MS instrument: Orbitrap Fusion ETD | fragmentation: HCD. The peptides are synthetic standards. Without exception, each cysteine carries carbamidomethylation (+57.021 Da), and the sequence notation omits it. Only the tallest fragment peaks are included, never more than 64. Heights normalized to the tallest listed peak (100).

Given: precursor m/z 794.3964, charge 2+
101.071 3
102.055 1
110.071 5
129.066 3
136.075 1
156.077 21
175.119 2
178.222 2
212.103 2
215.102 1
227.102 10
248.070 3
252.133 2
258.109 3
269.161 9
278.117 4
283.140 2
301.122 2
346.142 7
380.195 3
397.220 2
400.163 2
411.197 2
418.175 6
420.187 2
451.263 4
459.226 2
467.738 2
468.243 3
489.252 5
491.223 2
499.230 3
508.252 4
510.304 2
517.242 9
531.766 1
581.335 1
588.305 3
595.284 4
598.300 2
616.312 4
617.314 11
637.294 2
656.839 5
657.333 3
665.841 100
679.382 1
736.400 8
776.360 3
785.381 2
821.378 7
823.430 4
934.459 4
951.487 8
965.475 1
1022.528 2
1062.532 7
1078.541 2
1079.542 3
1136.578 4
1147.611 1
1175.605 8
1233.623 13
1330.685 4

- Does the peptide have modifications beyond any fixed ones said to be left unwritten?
  No, there is none to report.

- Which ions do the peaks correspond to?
    101.07 a2
  102.06 immonium E
  110.07 immonium H
  129.07 b2
  156.08 y1
  212.10 internal-PGG
  227.10 internal-EP
  252.13 internal-PPG
  258.11 b3
  269.16 y2
  283.14 internal-PGGA
  380.20 y3-NH3
  397.22 y3
  411.20 internal-PGGAGA
  467.74 y9-NH3 2+
  468.24 internal-PELQ
  491.22 b6-H2O
  510.30 y4
  531.77 y11-NH3 2+
  581.34 internal-PELQL
  617.31 y13 2+
  637.29 b8
  656.84 y14-H2O 2+
  657.33 y14-NH3 2+
  665.84 y14 2+
  736.40 y6
  785.38 precursor-H2O 2+
  823.43 y7
  934.46 y9-NH3
  951.49 y9
  1022.53 y10
  1079.54 y11
  1136.58 y12
  1233.62 y13
  1330.69 y14

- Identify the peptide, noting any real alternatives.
  GAEPPGGAGASPELQLH
Confidence: 99%

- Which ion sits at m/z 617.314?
  m/z 617.314 is y13 2+: the last 13 residues (PGGAGASPELQLH), charge 2+.

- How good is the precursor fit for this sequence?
  The calculated value is m/z 794.3917, and the resulting error is +5.9 ppm.